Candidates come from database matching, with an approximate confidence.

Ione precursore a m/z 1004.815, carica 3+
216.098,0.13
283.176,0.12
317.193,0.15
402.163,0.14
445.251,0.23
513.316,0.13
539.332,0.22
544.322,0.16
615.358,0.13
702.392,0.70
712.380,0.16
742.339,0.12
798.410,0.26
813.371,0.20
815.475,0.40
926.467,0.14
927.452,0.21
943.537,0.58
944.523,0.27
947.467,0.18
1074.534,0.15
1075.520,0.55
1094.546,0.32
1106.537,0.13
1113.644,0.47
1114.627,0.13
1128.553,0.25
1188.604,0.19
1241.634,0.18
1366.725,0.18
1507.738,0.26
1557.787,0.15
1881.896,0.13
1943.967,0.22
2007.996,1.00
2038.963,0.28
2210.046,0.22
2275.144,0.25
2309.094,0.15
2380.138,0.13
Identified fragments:
* 513.316 = y4
* 1094.546 = y9
* 1241.634 = y10 +F
* 2210.046 = y19
* 2309.094 = y20 +V
* 2380.138 = y21 +A
Best match: AGNTASMAVTLDEGPLDQFPHSMEPQLR, toss-up, 60%; other, toss-up, 40%
Neutral mass: 3011.423 Da

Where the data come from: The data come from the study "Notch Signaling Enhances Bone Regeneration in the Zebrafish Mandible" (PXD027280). The sample under study is from Danio rerio. The sample: material: regenerating mandible tissue. For digestion, trypsin was used. MS instrument: Q Exactive HF. Note that fragments of known charge are reported as if singly charged.